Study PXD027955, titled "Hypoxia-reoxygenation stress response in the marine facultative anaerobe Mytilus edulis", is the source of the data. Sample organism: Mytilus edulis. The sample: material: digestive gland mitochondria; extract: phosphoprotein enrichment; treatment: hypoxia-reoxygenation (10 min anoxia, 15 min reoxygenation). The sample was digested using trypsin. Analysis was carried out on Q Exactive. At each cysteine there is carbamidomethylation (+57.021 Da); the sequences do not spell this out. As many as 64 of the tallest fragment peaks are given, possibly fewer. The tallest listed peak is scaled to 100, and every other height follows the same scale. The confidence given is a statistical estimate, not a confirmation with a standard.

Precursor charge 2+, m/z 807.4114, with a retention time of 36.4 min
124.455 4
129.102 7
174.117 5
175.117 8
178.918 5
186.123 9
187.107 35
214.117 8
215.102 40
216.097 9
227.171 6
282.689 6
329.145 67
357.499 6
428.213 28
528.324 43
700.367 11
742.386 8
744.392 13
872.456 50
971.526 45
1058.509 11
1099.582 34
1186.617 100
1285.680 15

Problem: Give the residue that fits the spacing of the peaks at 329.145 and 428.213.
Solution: Gap of 99.068 observed, consistent with residue mass 99.068 for valine (V).

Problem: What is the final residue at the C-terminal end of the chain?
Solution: Lysine (K)

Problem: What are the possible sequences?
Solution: DVNVSQVQSEPQRK (0.99)

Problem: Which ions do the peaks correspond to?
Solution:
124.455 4 ?
129.102 7 y1-H2O
174.117 5 ?
175.117 8 ?
178.918 5 ?
186.123 9 VN-CO internal
187.107 35 a2
214.117 8 VN internal
215.102 40 b2
216.097 9 SQ internal
227.171 6 ?
282.689 6 ?
329.145 67 b3
357.499 6 ?
428.213 28 b4
528.324 43 y4
700.367 11 y12(2+)
742.386 8 ?
744.392 13 y6
872.456 50 y7
971.526 45 y8
1058.509 11 ?
1099.582 34 y9
1186.617 100 y10
1285.680 15 y11

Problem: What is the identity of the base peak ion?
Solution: Identity of m/z 1186.617: y10 - the last 10 residues (SQVQSEPQRK), charge 1+.

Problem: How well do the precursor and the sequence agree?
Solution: The theoretical m/z is 807.4157, which gives an error of -5.4 ppm.